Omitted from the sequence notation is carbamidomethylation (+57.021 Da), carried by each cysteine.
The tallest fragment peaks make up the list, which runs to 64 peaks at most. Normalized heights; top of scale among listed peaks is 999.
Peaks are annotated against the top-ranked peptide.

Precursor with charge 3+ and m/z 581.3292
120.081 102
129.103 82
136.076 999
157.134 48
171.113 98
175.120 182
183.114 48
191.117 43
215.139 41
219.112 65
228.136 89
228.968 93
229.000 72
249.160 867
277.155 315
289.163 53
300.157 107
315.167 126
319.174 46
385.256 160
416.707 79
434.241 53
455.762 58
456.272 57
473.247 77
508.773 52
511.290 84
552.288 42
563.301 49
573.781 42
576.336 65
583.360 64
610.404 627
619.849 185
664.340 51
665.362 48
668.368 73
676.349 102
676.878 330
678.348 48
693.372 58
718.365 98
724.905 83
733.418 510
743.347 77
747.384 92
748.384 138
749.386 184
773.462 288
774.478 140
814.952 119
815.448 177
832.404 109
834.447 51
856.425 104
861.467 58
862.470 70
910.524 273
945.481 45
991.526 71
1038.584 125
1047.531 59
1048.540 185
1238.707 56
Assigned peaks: 175.120 = y1, 385.256 = y3, 610.404 = y5, 773.462 = y6, 910.524 = y7, 455.762 = y7^2, 1038.584 = y8, 576.336 = y9^2, 1238.707 = y10, 619.849 = y10^2, 676.878 = y11^2, 733.418 = y12^2, 814.952 = y13^2, 277.155 = b2, 511.290 = y8-17^2, 668.368 = y11-17^2, 724.905 = y12-17^2, 249.160 = a2, 228.136 = int. LN, 315.167 = int. LNS, 136.076 = imm. Y, 815.448 = y13^2 M+1
Assignment: LYLNSLQHYPKPLR
Estimated confidence: very high
Next best: none
Modifications: none | Precursor error: -1.0 ppm | Explained intensity: 64% | Measured neutral mass: 1740.966 Da

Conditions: Sample details: organism: Metallosphaera javensis; material: whole cells; treatment: none (host monoculture). The digestion used trypsin. Instrument = Orbitrap Exploris 480; fragmentation = HCD.